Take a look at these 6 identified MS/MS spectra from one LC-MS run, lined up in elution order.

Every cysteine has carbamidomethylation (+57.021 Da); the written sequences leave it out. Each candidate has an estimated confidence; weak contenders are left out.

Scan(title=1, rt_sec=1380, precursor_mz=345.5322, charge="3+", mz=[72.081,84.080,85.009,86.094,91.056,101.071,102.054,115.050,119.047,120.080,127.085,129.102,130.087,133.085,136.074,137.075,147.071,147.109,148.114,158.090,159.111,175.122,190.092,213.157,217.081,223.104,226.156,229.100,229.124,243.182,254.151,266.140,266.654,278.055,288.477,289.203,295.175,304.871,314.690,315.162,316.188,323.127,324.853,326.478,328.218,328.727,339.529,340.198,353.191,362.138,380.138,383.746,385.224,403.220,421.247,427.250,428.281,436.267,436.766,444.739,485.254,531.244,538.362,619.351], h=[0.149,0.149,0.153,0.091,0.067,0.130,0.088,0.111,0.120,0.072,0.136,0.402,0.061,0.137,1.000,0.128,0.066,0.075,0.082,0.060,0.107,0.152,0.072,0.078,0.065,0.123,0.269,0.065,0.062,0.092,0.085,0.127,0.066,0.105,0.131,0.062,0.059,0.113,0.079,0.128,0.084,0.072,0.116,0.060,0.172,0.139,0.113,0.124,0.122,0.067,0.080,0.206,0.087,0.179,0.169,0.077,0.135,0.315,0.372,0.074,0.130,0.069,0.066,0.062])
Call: YSEVKPALK
ID confidence: probable, 90%
Elemental formula: C48H79N11O14
Matched peaks: immonium V 72.081, immonium K-NH3 84.080, immonium L/I 86.094, immonium E 102.054, y1-H2O 129.102, y1-NH3 130.087, immonium Y 136.074, immonium Y 13C 137.075, a2 223.104, p-H2O³⁺ 339.529, b3-H2O 362.138, b3 380.138, y7-H2O²⁺ 383.746, y4 428.281, y8²⁺ 436.267, b8²⁺ 444.739

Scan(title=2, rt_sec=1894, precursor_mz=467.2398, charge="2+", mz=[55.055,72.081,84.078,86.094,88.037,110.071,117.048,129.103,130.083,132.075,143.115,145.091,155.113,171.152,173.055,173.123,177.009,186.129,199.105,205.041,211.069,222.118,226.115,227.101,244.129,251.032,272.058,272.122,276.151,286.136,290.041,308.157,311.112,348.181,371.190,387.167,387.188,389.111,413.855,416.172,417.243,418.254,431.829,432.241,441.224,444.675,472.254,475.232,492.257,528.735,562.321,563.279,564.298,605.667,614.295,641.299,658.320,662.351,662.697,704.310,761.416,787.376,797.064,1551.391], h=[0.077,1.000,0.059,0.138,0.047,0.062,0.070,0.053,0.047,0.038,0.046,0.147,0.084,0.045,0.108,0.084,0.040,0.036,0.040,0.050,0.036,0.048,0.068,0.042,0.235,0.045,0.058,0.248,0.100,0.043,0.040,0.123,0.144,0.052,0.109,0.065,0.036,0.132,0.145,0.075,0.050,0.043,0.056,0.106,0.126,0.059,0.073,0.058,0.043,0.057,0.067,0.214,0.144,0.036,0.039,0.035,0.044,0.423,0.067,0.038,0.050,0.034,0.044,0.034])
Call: DGVVMGVEK
ID confidence: secure, 99%
Elemental formula: C39H68N10O14S
Matched peaks: immonium V 72.081, y1-H2O 129.103, y1-NH3 130.083, b2 173.055, a3 244.129, b3 272.122, y2 276.151, GVE internal 286.136, b4 371.190, y4 432.241, y5 563.279, b7 658.320, y6 662.351, y7 761.416

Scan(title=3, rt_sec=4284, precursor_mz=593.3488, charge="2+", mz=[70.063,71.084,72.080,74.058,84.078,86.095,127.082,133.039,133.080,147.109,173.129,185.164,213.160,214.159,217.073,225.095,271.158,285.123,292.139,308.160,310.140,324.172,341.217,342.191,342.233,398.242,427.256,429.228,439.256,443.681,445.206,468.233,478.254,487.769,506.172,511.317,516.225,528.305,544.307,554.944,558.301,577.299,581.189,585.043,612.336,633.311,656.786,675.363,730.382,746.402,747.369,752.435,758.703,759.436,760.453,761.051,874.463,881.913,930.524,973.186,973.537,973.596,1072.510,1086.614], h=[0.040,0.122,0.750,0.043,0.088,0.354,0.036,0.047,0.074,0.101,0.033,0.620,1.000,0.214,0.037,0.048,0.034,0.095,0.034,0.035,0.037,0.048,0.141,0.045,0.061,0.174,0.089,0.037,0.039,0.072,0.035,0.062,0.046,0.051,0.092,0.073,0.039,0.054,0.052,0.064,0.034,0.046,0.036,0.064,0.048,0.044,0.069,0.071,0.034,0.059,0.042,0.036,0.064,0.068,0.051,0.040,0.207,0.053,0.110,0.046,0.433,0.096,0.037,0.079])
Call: VLVDTFLGPPK
ID confidence: secure, 99%
Elemental formula: C57H92N12O15
Matched peaks: immonium P 70.063, immonium V 72.080, immonium L/I 86.095, a2 185.164, b2 213.160, y3 341.217, y4 398.242, b4 427.256, y8-NH3²⁺ 429.228, y5 511.317, b5 528.305, b6 675.363, y7 759.436, y8 874.463, y9 973.537, y10 1086.614

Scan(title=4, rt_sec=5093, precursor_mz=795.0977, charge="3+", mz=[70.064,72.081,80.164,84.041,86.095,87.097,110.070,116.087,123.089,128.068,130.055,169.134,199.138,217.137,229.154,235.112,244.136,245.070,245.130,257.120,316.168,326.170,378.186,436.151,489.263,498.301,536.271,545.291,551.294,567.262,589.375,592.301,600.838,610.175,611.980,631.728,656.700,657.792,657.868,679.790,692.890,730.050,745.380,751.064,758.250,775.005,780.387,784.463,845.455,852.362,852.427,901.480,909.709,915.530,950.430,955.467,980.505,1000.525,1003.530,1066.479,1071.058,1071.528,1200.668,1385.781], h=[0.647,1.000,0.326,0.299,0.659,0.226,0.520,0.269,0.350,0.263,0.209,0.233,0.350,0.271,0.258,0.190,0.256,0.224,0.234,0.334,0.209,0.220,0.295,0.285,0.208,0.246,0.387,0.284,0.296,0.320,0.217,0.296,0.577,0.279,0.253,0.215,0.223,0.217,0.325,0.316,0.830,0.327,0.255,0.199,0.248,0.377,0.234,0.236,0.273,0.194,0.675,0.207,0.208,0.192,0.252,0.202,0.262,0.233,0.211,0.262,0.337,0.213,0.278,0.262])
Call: SLTDKPFGVGVVLAFPHEENVK
ID confidence: probable, 90%
Elemental formula: C110H171N27O32
Matched peaks: immonium P 70.064, immonium V 72.081, immonium L/I 86.095, immonium H 110.070, y2-NH3 229.154, y6²⁺ 378.186, y4 489.263, b5 545.291, b11²⁺ 551.294, y10²⁺ 592.301, b12²⁺ 600.838, b14²⁺ 692.890, y7 852.427, b19-H2O²⁺ 1003.530, b12 1200.668

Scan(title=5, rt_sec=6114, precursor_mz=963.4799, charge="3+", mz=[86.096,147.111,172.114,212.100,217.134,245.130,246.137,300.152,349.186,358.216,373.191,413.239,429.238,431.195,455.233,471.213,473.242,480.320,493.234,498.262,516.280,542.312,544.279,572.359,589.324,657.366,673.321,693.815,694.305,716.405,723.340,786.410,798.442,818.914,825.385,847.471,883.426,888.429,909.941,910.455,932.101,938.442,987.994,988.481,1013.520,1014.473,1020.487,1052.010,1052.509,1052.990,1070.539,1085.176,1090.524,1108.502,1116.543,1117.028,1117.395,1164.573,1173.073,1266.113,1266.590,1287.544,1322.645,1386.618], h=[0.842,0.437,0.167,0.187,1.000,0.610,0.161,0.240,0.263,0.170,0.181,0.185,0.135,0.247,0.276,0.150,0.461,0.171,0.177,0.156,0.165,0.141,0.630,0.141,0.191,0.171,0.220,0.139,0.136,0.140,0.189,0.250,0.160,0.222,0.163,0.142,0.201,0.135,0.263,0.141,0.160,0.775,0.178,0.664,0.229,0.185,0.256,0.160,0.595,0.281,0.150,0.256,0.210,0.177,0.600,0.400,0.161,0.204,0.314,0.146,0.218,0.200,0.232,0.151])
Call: MILDAIEQVGGIYVVTADHGNAEDMVK
ID confidence: probable, 90%
Elemental formula: C125H202N32O42S2
Matched peaks: immonium L/I 86.096, y1 147.111, a2 217.134, b2 245.130, LDA internal 300.152, b3 358.216, ILDA internal 413.239, b4-H2O 455.233, b4 473.242, a5 516.280, b5 544.279, b6 657.366, y13²⁺ 693.815, b7 786.410, y17²⁺ 909.941, y18²⁺ 938.442, y19²⁺ 987.994, b9 1013.520, y20²⁺ 1052.010, b10 1070.539, b21-NH3²⁺ 1090.524, y21²⁺ 1116.543, y22-NH3²⁺ 1164.573, y22²⁺ 1173.073, y24²⁺ 1266.113, y12 1287.544, y25²⁺ 1322.645, y13 1386.618

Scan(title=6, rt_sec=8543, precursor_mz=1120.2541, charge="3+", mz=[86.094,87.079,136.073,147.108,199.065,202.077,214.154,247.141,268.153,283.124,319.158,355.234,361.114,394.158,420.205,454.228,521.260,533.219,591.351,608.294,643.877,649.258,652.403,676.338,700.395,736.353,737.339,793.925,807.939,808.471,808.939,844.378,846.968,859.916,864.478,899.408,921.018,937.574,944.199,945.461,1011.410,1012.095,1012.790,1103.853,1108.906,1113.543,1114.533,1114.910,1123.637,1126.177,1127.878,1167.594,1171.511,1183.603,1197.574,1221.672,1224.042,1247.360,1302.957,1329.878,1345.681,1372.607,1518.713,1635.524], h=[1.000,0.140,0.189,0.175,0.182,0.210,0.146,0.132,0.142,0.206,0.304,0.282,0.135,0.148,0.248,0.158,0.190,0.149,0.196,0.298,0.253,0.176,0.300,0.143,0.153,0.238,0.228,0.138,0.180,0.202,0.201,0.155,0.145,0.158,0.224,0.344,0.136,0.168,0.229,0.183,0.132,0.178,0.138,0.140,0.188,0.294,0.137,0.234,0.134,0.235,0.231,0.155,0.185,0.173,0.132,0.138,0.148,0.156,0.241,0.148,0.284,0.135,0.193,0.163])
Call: QLLLTTPGLGEYISGAILFEETLYQSTTDGK
ID confidence: probable, 90%
Elemental formula: C152H240N34O51
Matched peaks: immonium L/I 86.094, immonium Y 136.073, a2 214.154, y3 319.158, b3 355.234, y4 420.205, PGLGE internal 454.228, y5 521.260, y6 608.294, b6-H2O 652.403, y7 736.353, y8 899.408, b9 937.574, y10 1113.543, b11 1123.637, y13 1518.713

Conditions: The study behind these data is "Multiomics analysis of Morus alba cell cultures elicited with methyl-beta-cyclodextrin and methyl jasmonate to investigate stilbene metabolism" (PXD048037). Source organism: Morus alba. Proteolysis: trypsin. Which instrument and fragmentation? 6550 iFunnel Q-TOF LC/MS and CID.